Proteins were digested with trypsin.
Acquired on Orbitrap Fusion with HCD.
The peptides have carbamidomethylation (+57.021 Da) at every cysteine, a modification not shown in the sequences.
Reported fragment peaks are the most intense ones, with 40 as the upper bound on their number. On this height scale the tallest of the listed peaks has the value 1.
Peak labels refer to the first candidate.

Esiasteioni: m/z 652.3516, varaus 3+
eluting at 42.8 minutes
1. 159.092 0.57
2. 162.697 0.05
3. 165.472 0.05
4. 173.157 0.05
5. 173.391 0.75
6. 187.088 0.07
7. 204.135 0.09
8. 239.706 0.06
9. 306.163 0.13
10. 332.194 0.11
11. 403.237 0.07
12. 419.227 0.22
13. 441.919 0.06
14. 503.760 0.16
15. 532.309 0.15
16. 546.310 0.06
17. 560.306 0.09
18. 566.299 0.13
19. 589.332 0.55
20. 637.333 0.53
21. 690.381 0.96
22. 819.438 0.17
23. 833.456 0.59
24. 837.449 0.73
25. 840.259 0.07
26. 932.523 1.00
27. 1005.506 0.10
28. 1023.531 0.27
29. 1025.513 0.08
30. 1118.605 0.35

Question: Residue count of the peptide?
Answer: It contains 19 residues.

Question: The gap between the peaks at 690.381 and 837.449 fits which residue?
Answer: Delta = 147.068; match: phenylalanine (F) (residue mass 147.068).

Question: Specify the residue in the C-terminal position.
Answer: The residue is lysine (K).

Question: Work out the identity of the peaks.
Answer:
- y2 +GK, 204.135
- y4 +GA, 332.194
- y5 +S, 419.227
- y6 +L, 532.309
- y7 +G, 589.332
- y8 +T, 690.381
- y9 +F, 837.449
- y10 +W, 1023.531
- b5, 566.299
- b6 +A, 637.333
- b8 +PV, 833.456
- b9 +V, 932.523
- b10 +W, 1118.605
- y9-H2O, 819.438
- y10-NH3++, 503.760
- W immonium, 159.092

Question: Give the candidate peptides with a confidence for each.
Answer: SDLLHAPVVWFTGLSGAGK
Conf.: confident, 99%

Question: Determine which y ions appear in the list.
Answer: y2, y4, y5, y6, y7, y8, y9 and y10.

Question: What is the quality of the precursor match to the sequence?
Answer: The m/z should be 652.3510 in theory, so the error is +0.9 ppm.